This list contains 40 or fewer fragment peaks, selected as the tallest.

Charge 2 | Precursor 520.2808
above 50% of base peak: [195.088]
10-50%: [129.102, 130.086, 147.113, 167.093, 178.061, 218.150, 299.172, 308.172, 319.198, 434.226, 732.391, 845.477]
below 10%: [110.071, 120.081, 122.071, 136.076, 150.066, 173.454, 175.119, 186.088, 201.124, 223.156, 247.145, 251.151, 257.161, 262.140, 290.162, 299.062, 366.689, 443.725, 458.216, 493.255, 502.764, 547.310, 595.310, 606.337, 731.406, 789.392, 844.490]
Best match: GHLGQIN(deam)TAK
Estimated confidence: confident, 99%
Close rivals: none found
Theoretical neutral mass: 1038.5458 Da
Share of listed intensity explained: 77%
Backbone bonds with an ion: 7 of 9
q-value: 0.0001
From protein: Histidine ammonia-lyase 1 (hutH1, Q8RFC2)
Residues: 251-260
Protein's organism: Fusobacterium nucleatum
Measured neutral mass: 1038.547 Da
Residues whose order the peaks leave open: G1-H2, G4-Q5
Assignments: 110.071 = imm H, 129.102 = y1-H2O, 130.086 = y1-NH3, 147.113 = y1, 167.093 = a2, 186.088 = int GQ, 195.088 = b2, 201.124 = y2-NH3, 218.150 = y2, 223.156 = int HL-CO, 251.151 = int HL, 290.162 = b3-H2O, 299.172 = int LGQ, 308.172 = b3, 319.198 = y3, 434.226 = y4, 493.255 = b5, 547.310 = y5, 606.337 = b6, 732.391 = y7, 845.477 = y8

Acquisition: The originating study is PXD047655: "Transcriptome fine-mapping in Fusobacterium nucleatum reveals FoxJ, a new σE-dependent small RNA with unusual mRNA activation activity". organism=Fusobacterium nucleatum subsp. nucleatum ATCC 23726. Recorded for this sample: strain: ATCC 23726; material: cells; genome: NZ_CP028109.1. The peptides result from digestion with trypsin. Peptides were fragmented with HCD and the spectra were recorded on Orbitrap Fusion.